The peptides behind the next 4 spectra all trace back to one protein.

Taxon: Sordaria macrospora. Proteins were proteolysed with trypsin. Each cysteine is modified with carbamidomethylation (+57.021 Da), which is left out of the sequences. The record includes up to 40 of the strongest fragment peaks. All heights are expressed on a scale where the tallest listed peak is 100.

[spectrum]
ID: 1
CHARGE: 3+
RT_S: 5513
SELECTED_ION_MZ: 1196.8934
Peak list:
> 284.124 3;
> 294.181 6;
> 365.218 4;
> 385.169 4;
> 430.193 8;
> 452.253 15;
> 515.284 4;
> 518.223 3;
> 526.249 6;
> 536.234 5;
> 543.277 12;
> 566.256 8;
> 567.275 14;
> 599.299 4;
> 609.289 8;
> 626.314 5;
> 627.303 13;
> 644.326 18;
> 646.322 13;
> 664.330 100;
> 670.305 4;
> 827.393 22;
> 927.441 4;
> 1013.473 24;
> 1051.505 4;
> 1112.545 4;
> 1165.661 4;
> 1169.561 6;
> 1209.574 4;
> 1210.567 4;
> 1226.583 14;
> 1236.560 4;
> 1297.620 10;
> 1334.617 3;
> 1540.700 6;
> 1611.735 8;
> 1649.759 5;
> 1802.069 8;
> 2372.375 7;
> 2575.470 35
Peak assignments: y2 +FK = 294.181, y3 +A = 365.218, y4 +S = 452.253, y5 +N[Deamidated] = 567.275, y6 +P = 664.330, y7 +Y = 827.393, y8 +W = 1013.473, y9 +V = 1112.545, y10 +G = 1169.561, y11 +G = 1226.583, y12 +A = 1297.620, y14 +NE = 1540.700, y15 +A = 1611.735, b4 = 430.193, b5 +I = 543.277, b6 +T = 644.326, b9 +PAD = 927.441, b12 +PAN = 1209.574, y6-H2O = 646.322, b5-NH3 = 526.249, b6-H2O = 626.314, b6-NH3 = 627.303, a5 = 515.284, internal PAD = 284.124, internal TPAD = 385.169, internal PN[Deamidated]SAF = 518.223, internal PADPAN = 566.256, internal PDSIEQ = 670.305, b12+i = 1210.567
Putative peptide: SVENITPADPANPDSIEQVANEAGGVWYPN[Deamidated]SAFK
Reliability: confident, 99%

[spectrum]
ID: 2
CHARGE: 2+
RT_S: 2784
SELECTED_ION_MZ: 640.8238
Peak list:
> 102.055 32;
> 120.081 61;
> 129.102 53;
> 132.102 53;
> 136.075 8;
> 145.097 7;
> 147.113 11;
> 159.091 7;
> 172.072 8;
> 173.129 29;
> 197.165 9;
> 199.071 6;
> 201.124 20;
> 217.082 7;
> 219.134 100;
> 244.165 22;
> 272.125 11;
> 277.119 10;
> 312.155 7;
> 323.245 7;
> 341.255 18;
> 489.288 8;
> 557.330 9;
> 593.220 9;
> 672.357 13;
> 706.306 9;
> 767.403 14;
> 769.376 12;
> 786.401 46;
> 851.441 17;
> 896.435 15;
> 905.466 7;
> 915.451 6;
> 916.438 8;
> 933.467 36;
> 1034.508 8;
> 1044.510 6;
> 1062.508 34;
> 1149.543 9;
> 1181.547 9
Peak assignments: y1 +L = 132.102, y2 +S = 219.134, b3 +KVL = 341.255, b5 +SE = 557.330, b6 +D = 672.357, b7 +N = 786.401, b8 +F = 933.467, b9 +E = 1062.508, b10 +S = 1149.543, y2-H2O = 201.124, y6-H2O = 706.306, b3-H2O = 323.245, b7-NH3 = 769.376, b8-H2O = 915.451, b8-NH3 = 916.438, b9-H2O = 1044.510, internal SE-H2O = 199.071, internal SE = 217.082, internal FE = 277.119, immonium E = 102.055, immonium F = 120.081
Putative peptide: KVLSEDNFESL
Reliability: confident, 99%

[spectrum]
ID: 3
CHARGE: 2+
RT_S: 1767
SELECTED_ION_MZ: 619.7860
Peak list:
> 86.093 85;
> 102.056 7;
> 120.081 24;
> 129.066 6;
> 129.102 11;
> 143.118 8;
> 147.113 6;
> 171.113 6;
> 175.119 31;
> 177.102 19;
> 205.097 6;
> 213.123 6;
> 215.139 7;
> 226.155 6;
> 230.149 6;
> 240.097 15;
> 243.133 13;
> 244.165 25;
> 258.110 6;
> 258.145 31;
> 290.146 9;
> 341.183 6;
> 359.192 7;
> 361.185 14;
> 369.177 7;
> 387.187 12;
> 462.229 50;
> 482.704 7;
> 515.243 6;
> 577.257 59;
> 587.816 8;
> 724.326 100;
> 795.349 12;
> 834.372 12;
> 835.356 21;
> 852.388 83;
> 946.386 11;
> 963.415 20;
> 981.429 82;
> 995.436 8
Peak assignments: y1 +R = 175.119, y2 +D = 290.146, y3 +A = 361.185, y4 +T = 462.229, y5 +D = 577.257, y6 +F = 724.326, y7 +Q = 852.388, y8 +E = 981.429, b3 +SGI = 258.145, b4 +E = 387.187, b5 +Q = 515.243, y7-H2O = 834.372, y7-NH3 = 835.356, y8-H2O = 963.415, y8-NH3^2 = 482.704, b4-H2O = 369.177, a3 = 230.149, a4 = 359.192, internal GI-CO = 143.118, internal GI = 171.113, internal IE-CO = 215.139, internal EQ-H2O = 240.097, internal IE = 243.133, internal EQ = 258.110, immonium E = 102.056, immonium F = 120.081
Putative peptide: SGIEQFDTADR
Reliability: confident, 99%

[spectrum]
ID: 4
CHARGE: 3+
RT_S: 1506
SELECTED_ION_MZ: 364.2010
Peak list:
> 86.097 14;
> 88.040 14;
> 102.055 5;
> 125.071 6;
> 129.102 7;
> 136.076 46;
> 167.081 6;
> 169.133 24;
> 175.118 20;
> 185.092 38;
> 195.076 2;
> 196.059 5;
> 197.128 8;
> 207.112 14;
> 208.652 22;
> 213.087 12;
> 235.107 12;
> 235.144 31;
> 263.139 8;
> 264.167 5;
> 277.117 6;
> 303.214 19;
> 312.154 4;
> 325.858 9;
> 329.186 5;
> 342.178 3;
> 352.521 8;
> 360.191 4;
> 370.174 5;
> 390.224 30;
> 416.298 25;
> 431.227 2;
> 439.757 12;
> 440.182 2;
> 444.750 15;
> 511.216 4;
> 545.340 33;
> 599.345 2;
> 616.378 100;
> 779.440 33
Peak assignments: y1 +R = 175.118, y2 +K = 303.214, y3 +L = 416.298, y3^2 = 208.652, y4 +E = 545.340, y5 +A = 616.378, y6 +Y = 779.440, y6^2 = 390.224, y7^2 +V = 439.757, y8^3 +P = 325.858, b2 +DP = 213.087, b3 +V = 312.154, y4-H2O^2 = 264.167, y5-NH3 = 599.345, b2-H2O = 195.076, a1 = 88.040, a2 = 185.092, internal PV-CO = 169.133, internal PV = 197.128, internal YA-CO = 207.112, internal YA = 235.107, internal VY-CO = 235.144, internal VY = 263.139, internal PVY = 360.191, internal PVYA = 431.227, immonium L/I = 86.097, immonium E = 102.055, immonium Y = 136.076
Putative peptide: DPVYAELKR
Reliability: confident, 99%

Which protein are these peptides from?
Biotin carboxylase (SMACR_09567, A0A8S8ZG96).